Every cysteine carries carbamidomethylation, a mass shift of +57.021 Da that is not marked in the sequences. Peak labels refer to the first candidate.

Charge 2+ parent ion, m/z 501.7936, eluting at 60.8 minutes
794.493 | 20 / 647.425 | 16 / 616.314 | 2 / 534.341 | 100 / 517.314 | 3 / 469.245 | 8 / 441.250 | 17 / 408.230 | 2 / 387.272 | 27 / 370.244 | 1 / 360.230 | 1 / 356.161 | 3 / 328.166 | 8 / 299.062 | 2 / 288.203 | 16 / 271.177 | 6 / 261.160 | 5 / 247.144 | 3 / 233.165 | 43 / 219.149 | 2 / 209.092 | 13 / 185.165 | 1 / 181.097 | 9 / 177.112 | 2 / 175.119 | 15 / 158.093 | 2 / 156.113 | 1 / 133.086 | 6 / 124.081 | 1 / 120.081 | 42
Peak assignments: 120.081 imm F, 158.093 y1-NH3, 175.119 y1, 181.097 a2, 209.092 b2, 219.149 int(FV-CO), 233.165 int(FI-CO), 247.144 int(FV), 261.160 int(FI), 271.177 y2-NH3, 288.203 y2, 328.166 a3, 356.161 b3, 360.230 int(IFV), 370.244 y3-NH3, 387.272 y3, 408.230 int(FIF), 441.250 a4, 469.245 b4, 517.314 y4-NH3, 534.341 y4, 616.314 b5, 647.425 y5, 794.493 y6
Hits:
- [-17.0265]-QPFIFVLR | 99%
PTMs: cyclisation to pyroglutamate on the N-terminus; Chemical formula: C51H75N11O10; Monoisotopic mass: 1001.5698 Da; Error: +2.8 ppm; Intensity explained: 96%; Bond coverage: 6 of 7; From protein: Pigment epithelium-derived factor (SERPINF1, P36955); Taxon: Homo sapiens; Precursor neutral mass: 1001.573 Da; Order taken from the database: Q1-P2

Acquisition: The sample was prepared from Homo sapiens. Fragmentation was done with HCD.